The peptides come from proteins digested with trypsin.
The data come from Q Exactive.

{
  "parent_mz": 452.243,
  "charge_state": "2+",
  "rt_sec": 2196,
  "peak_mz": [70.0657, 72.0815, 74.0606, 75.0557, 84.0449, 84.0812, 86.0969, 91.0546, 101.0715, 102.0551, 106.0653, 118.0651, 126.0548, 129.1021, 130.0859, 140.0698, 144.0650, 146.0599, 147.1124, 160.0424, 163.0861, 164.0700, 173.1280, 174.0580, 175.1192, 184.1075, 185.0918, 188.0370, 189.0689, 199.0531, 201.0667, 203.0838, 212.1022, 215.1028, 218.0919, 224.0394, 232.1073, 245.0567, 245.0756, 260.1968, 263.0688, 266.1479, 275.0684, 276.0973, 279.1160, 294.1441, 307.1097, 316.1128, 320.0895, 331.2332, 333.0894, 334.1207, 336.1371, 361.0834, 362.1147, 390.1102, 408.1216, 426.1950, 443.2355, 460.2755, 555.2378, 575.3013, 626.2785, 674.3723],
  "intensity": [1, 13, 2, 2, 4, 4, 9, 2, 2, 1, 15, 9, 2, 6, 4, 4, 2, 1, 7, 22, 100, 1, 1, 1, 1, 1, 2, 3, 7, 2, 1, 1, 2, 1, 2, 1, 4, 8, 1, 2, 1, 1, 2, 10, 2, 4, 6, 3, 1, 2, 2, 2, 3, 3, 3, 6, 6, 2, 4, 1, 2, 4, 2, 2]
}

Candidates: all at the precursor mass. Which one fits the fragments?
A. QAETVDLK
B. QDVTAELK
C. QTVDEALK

Candidate C: QTVDEALK. How many b and y ions does each candidate match? 2 for A, 3 for B and 6 for C.

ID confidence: 0.99
Annotation: 72.0815 imm V; 74.0606 imm T; 84.0449 imm E-H2O; 84.0812 imm K-NH3; 86.0969 imm L/I; 101.0715 a1; 102.0551 imm E; 129.1021 y1-H2O; 130.0859 y1-NH3; 147.1124 y1; 212.1022 b2-H2O; 260.1968 y2; 331.2332 y3; 426.1950 b4-H2O; 443.2355 parent-H2O++; 460.2755 y4; 555.2378 b5-H2O; 575.3013 y5; 626.2785 b6-H2O; 674.3723 y6